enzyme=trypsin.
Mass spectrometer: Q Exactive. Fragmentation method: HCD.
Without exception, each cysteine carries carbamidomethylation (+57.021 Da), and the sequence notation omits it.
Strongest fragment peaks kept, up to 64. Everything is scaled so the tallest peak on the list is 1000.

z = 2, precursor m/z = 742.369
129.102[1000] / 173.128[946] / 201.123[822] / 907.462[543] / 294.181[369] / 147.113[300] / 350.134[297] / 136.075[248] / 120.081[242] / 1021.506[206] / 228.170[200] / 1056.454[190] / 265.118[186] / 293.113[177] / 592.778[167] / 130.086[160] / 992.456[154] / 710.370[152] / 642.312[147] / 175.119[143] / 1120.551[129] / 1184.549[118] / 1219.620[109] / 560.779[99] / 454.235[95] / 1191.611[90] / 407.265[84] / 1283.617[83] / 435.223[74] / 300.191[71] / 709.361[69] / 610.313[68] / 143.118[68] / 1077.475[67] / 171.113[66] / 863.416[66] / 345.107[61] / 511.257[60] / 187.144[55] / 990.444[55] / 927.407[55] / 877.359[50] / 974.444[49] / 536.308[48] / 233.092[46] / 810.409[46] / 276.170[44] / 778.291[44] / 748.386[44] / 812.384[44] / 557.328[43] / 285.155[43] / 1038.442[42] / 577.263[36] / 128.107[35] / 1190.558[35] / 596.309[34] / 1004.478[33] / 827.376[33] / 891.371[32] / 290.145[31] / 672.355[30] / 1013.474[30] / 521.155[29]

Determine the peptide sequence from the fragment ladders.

With m/z 742.369 and charge 2+, the precursor has a neutral mass of 1482.723 Da.

From a start of water plus a proton (19.018), the y ions read from the C-terminal end:
y1 147.113: +128.095 = K
y2 294.181: +147.068 = F
y3 407.265: +113.084 = L/I
y4 536.308: +129.043 = E
y6 812.384: +276.076 = perhaps E + M(+15.99) (order unknown)
y7 927.407: +115.023 = D
y8 1056.454: +129.047 = E
y9 1184.549: +128.095 = K
y10 1283.617: +99.068 = V
From the last y ion up to MH+: 200.11 = perhaps L/I + S, or T + V (order unknown)

For the b series, read from the N-terminus and start from a proton (1.007):
b2 201.123: +200.116 = perhaps L/I + S, or T + V (order unknown)
b3 300.191: +99.068 = V
b5 557.328: +257.137 = perhaps E + K, or R + T (order unknown)
b6 672.355: +115.027 = D
b ion 1077.475: +405.120 = a gap, left open
b ion 1190.558: +113.083 = L/I
Last b ion to whole peptide (MH+, less water): 275.16 = perhaps F + K (order unknown)

Result: [gap 200.116]VKED[gap 276.076]ELFK, incomplete where a mass is shown. L stands for leucine or isoleucine, which have the same mass.

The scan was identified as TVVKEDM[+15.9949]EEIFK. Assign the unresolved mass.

Gap 200.116 -> TV (200.116)
Gap 276.076 -> M[+15.9949]E (276.078)
Peptide mass: 1482.728 Da (calculated).

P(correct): 99%
Fragment matches: Imm-F = 120.081 | y1-H2O = 129.102 | y1-NH3 = 130.086 | y1 = 147.113 | a2 = 173.128 | b2 = 201.123 | internal VK = 228.170 | y2-H2O = 276.170 | y2 = 294.181 | b3 = 300.191 | y3 = 407.265 | internal EDM[+15.9949]E = 521.155 | y4 = 536.308 | b5 = 557.328 | y9-CH4SO^2 = 560.779 | y9^2 = 592.778 | y10-CH4SO^2 = 610.313 | y10^2 = 642.312 | b6 = 672.355 | precursor-CH4SO^2 = 710.370 | y6-CH4SO = 748.386 | y6 = 812.384 | y7-CH4SO = 863.416 | y7 = 927.407 | y8-CH4SO = 992.456 | b9-CH4SO = 1013.474 | y8-H2O = 1038.442 | y8 = 1056.454 | b9 = 1077.475 | y9-CH4SO = 1120.551 | y9 = 1184.549 | b10 = 1190.558 | y10-CH4SO = 1219.620 | y10 = 1283.617